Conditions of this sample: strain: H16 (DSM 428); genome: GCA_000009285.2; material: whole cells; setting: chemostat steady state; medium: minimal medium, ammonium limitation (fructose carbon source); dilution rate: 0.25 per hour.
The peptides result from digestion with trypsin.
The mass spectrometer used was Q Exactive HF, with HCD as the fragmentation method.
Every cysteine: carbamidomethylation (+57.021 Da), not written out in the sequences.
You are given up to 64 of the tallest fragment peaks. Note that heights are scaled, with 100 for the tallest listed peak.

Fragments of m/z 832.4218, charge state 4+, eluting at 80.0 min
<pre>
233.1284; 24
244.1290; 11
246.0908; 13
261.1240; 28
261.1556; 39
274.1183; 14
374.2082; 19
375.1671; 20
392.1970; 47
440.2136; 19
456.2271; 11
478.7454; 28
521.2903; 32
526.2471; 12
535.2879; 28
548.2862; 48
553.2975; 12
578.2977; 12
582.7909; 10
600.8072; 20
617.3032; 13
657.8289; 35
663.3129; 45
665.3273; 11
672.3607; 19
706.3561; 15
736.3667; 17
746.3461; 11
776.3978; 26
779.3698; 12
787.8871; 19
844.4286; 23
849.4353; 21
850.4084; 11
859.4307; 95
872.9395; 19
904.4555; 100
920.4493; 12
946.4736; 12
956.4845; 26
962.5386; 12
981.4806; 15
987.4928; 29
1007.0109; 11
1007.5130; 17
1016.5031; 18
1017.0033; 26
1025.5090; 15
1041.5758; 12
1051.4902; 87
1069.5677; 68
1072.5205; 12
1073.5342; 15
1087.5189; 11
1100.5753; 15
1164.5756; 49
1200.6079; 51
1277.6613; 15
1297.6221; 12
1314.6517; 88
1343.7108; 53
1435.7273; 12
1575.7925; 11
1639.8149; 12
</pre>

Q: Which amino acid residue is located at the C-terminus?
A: Lysine (K).

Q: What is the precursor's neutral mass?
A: By the relation M = (m/z − 1.00728) × 4, M is 3325.658 Da.

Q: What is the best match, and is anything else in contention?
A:
1) IETRFPDPLMNPYLGFSALLM[Oxidation]AGLDGVMNK	0.99

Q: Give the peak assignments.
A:
mz,ion
233.1284,internal-PY-CO
244.1290,y2-NH3+
246.0908,internal-MN
261.1240,internal-PY
261.1556,y2+
374.2082,internal-PYL
375.1671,y3-NH3+
392.1970,y3+
456.2271,internal-PLMN
478.7454,b8++
526.2471,y10++
535.2879,b9++
548.2862,y5+
578.2977,internal-PYLGF
582.7909,y11++
600.8072,b10++
657.8289,b11++
663.3129,y6+
665.3273,internal-PYLGFS
706.3561,b12++
776.3978,y7+
779.3698,b13-NH3++
787.8871,b13++
844.4286,b14++
859.4307,b7+
872.9395,b15++
904.4555,y9+
946.4736,b16++
956.4845,b8+
981.4806,b17-NH3++
987.4928,y10-CH4SO+
1007.0109,y19++
1007.5130,y19++ isotope
1016.5031,b18-H2O++
1017.0033,b18-NH3++
1025.5090,b18++
1041.5758,a9+
1051.4902,y10+
1069.5677,b9+
1073.5342,b19-NH3++
1100.5753,y11-CH4SO+
1164.5756,y11+
1200.6079,b10+
1277.6613,y12+
1297.6221,b11-NH3+
1314.6517,b11+
1435.7273,y14+
1639.8149,y16+